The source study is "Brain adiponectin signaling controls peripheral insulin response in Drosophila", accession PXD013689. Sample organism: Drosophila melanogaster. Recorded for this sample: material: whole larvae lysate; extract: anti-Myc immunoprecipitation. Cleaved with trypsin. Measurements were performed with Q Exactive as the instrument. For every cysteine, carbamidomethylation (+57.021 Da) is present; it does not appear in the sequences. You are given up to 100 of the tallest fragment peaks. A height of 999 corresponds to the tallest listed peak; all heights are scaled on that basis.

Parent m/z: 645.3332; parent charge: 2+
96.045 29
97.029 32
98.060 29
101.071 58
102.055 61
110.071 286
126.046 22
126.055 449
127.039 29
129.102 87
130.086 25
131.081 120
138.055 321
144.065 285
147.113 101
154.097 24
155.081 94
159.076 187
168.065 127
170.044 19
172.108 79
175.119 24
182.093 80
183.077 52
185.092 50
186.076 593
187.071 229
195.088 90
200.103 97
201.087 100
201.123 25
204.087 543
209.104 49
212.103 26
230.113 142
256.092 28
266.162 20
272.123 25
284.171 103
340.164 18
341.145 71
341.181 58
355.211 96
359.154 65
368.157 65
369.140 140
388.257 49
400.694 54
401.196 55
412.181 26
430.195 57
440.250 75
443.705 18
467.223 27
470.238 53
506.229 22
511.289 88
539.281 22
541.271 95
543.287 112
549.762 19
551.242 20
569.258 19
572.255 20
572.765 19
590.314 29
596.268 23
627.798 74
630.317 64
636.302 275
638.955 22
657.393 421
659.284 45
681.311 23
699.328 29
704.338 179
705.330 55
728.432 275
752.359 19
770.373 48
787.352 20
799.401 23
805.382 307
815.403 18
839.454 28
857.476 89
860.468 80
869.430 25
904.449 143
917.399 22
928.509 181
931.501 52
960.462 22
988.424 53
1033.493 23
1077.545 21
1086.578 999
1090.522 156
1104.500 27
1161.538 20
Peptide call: SAAEAPTAAVAK + O-linked sugar of composition HexNAc1 (+203.079 Da) (site open)
Confidence: 0.90
Observed mass: 1288.652 Da
Fragment annotation: 102.055 = Imm-E; 129.102 = y1-H2O+; 130.086 = y1-NH3+; 131.081 = a2+; 138.055 = ox HexNAc fragment; 144.065 = ox HexNAc fragment; 147.113 = y1+; 159.076 = b2+; 168.065 = ox HexNAc-2H2O; 183.077 = AE-H2O internal; 186.076 = ox HexNAc-H2O; 201.087 = AE internal; 201.123 = y2-NH3+; 204.087 = ox HexNAc; 212.103 = b3-H2O+; 230.113 = b3+; 272.123 = AAE internal; 341.145 = b4-H2O+; 341.181 = APTA internal; 359.154 = b4+; 388.257 = y4+; 412.181 = b5-H2O+; 430.195 = b5+; 440.250 = PTAAV internal; 511.289 = PTAAVA internal; 657.393 = y7+; 681.311 = b8-H2O+; 699.328 = b8+; 728.432 = y8+; 752.359 = b9-H2O+; 770.373 = b9+; 839.454 = y9-H2O+; 857.476 = y9+; 869.430 = b10+; 928.509 = y10+; 1086.578 = Y0+